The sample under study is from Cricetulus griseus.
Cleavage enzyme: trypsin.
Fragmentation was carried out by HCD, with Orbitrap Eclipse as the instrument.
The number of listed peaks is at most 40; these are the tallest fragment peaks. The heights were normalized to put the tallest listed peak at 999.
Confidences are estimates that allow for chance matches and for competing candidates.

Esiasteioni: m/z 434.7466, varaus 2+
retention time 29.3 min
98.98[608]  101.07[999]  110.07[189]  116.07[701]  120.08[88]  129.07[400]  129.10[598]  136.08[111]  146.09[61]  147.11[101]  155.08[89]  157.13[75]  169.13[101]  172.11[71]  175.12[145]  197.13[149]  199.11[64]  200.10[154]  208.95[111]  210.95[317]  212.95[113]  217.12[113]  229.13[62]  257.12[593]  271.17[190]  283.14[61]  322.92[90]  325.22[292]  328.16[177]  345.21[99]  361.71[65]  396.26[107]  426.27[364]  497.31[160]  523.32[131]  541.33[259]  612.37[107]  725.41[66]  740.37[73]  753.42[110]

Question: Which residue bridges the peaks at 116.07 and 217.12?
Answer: Gap: 101.05 | Match: threonine (T) | Residue mass: 101.05

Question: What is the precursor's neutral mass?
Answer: Neutral mass: 867.479 Da; formula: (m/z − 1.00728) × 2.

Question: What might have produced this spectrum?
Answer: GAQAPVKTP 0.99

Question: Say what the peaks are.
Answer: 101.07 a2 | 116.07 y1 | 129.07 b2 | 169.13 internal-PV-CO | 172.11 internal-AQ-CO | 197.13 internal-PV | 199.11 y2-H2O | 200.10 internal-AQ | 217.12 y2 | 229.13 a3 | 257.12 b3 | 271.17 y5++ | 325.22 internal-PVK | 328.16 b4 | 345.21 y3 | 361.71 y7-H2O++ | 396.26 internal-APVK | 426.27 y4-H2O | 523.32 y5-H2O | 541.33 y5 | 612.37 y6 | 753.42 b8

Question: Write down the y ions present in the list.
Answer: y1, y2, y3, y5 and y6.